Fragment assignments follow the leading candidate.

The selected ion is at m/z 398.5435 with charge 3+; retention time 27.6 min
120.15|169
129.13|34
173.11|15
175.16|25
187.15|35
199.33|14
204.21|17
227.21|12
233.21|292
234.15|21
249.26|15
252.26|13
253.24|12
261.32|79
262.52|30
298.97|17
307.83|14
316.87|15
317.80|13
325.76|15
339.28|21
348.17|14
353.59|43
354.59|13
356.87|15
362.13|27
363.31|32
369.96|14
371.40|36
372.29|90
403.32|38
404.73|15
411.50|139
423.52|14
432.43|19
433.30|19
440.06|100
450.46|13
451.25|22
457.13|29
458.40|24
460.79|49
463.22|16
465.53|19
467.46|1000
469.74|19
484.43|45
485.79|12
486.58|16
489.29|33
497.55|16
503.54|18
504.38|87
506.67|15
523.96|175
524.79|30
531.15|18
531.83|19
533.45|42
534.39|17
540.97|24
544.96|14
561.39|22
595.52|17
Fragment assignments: no ion series assigned
Peptide call: not identified

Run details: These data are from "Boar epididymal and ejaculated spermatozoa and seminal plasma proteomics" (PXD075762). Sampled organism(s): Sus scrofa domesticus. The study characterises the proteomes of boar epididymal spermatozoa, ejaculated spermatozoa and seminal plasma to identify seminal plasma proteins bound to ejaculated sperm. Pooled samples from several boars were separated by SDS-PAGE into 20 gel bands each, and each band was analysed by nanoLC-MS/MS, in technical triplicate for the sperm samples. Sample details: strain: Pietrain; material: epididymal spermatozoa; health: mature fertile; fraction: gel band 14; extract: SDS extraction, SDS-PAGE in-gel tryptic digest. The sample was digested using trypsin. The instrument in this experiment was LTQ Orbitrap Velos; ions were fragmented by CID. Fragment masses are of low resolution, good to about 0.5 m/z.